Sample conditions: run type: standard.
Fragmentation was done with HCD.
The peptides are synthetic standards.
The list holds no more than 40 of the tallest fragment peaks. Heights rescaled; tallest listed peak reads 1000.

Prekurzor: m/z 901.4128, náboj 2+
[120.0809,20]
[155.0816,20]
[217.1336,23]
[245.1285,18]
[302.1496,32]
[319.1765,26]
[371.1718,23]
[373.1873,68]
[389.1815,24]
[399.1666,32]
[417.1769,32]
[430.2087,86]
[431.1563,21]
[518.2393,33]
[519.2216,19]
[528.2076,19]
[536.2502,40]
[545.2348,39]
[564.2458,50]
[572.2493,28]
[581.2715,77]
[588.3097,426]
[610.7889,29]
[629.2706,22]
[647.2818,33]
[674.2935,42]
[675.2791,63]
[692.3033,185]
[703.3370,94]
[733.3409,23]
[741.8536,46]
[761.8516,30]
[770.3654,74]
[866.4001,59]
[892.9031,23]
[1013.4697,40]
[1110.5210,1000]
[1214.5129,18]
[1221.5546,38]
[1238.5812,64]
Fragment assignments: 588.3097 y5, 703.3370 y6, 866.4001 y7, 1013.4697 y8, 1110.5210 y9, 1238.5812 y10, 741.8536 y12++, 770.3654 y13++, 417.1769 b4, 564.2458 b5, 692.3033 b6, 1214.5129 b10, 1221.5546 y10-NH3, 610.7889 y10-H2O++, 733.3409 y12-NH3++, 761.8516 y13-NH3++, 399.1666 b4-H2O, 674.2935 b6-H2O, 675.2791 b6-NH3, 389.1815 a4, 536.2502 a5, 892.9031 precursor-NH3++, 155.0816 GP internal, 217.1336 PF-CO internal, 245.1285 PF internal, 302.1496 GPF internal, 373.1873 PFQ internal, 430.2087 GPFQ internal, 120.0809 immonium F
Candidates, best first: {"FDGPFQPFYDPSTQR": "confident"}
Molecular formula: C84H112N20O25
Mass error: +0.2 ppm
Matched intensity: 89%
Bond coverage: 9 of 14
Neutral mass: 1800.811 Da